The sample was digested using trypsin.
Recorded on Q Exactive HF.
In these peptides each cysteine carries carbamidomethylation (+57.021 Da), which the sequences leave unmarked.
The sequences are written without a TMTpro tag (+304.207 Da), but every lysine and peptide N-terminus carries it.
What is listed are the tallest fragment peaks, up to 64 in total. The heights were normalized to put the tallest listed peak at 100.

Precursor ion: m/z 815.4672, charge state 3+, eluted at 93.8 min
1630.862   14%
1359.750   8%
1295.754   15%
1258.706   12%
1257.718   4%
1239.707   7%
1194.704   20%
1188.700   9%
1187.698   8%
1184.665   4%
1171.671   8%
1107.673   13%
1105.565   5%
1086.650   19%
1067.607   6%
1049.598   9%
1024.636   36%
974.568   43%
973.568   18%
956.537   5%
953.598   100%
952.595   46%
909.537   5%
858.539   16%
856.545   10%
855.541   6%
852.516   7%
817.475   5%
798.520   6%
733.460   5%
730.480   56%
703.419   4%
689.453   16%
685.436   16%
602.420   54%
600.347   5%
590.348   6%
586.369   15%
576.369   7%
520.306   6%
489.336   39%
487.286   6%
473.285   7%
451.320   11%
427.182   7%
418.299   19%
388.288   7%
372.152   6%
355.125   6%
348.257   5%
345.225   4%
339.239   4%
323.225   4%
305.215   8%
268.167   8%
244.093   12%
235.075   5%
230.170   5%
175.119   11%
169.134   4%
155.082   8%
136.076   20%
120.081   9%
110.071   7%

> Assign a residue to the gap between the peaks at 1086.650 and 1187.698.
The separation is 101.048, consistent with threonine (T) at residue mass 101.048.

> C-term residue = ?
Arginine, R.

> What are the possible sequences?
#1 LALQQDLTSM[+15.9949]APGLVIQAVR 99%

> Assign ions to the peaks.
155.08 int PG, 175.12 y1, 235.08 int SM[+15.9949], 244.09 int QD, 268.17 int PGL, 305.22 whole tag, 345.23 y3, 372.15 int QQD, 418.30 b1, 473.29 y4, 489.34 b2, 586.37 y5, 602.42 b3, 685.44 y6, 730.48 b4, 798.52 y7, 855.54 y8, 858.54 b5, 952.60 y9, 956.54 b6-NH3, 973.57 b6, 1086.65 b7, 1187.70 b8, 1188.70 b8 13C